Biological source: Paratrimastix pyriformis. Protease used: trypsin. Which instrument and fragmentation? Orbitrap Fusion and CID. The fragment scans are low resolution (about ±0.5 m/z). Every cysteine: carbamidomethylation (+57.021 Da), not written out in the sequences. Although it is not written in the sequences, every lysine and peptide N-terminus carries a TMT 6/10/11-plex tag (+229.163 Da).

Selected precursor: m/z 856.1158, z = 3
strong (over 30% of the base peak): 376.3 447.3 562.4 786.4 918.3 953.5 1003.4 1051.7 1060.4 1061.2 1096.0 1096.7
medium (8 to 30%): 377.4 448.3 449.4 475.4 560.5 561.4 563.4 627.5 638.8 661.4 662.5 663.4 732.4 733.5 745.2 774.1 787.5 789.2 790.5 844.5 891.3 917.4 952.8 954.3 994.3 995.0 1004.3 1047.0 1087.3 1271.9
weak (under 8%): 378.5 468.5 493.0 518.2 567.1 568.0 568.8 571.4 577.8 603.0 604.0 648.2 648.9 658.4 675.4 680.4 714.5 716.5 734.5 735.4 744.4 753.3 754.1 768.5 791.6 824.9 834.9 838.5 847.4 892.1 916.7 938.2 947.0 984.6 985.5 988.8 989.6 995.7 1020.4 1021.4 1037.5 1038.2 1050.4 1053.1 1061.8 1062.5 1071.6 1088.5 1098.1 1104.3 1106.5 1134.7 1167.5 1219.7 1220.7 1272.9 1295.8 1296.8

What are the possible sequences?
IDLSQPTSTVQM[+15.9949]DDDISVK
Est. probability: 99%

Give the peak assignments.
376.3 → y1
377.4 → y1 iso1
475.4 → y2
562.4 → y3
563.4 → y3 iso1
571.4 → b3
627.5 → b10-H2O++
675.4 → y4
768.5 → b5-H2O
774.1 → b12++
786.4 → b5
787.5 → b5 iso1
891.3 → y14++
984.6 → b7
985.5 → b7 iso1
994.3 → b16-H2O++
1003.4 → b16++
1020.4 → y7
1071.6 → b8
1087.3 → b18-H2O++
1096.0 → b18++
1167.5 → y8
1271.9 → b10
1272.9 → b10 iso1
1295.8 → y9
1296.8 → y9 iso1

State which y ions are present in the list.
y1, y2, y3, y4, y7, y8, y9 and y14.

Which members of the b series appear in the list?
b3, b5, b7, b8, b10, b12, b16 and b18.

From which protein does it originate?
EF-hand domain-containing protein (PAPYR_7501, A0ABQ8UCX7), residues 139 to 157.